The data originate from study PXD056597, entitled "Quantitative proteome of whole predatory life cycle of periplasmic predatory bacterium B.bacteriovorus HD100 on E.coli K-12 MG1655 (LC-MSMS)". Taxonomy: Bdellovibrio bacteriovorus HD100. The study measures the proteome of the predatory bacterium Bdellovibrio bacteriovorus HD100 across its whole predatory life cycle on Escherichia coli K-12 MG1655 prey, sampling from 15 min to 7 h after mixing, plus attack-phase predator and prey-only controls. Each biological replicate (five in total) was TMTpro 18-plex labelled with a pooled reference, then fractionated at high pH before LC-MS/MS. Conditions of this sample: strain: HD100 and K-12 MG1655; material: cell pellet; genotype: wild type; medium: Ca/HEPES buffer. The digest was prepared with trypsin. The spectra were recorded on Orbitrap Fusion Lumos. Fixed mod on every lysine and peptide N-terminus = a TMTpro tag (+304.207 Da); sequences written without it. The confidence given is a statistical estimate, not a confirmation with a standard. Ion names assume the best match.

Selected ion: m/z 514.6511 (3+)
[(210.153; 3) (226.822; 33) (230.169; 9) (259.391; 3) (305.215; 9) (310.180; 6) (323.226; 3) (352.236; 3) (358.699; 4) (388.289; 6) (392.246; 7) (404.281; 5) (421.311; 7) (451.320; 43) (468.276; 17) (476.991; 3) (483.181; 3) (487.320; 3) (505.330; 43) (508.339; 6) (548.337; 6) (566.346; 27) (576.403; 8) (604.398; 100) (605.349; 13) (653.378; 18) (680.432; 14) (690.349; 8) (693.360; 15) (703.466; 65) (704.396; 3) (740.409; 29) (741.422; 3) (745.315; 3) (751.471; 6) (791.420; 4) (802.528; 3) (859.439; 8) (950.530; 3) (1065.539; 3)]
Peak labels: 451.320 y1 | 566.346 y2 | 653.378 y3 | 740.409 y4 | 392.246 b1 | 505.330 b2 | 604.398 b3 | 703.466 b4 | 802.528 b5 | 548.337 y2-H2O | 487.320 b2-H2O | 576.403 a3 | 305.215 cleaved tag
Possible sequences:
1. SLVVVSSDK: secure
Elemental formula: C56[13C]14H122N12[15N]4O21 | Theoretical neutral mass: 1540.9322 Da | Precursor error: -0.4 ppm | Matched intensity: 65% | Backbone bonds with an ion: 8 of 8 | Organism: Bdellovibrio bacteriovorus | Observed mass: 1540.931 Da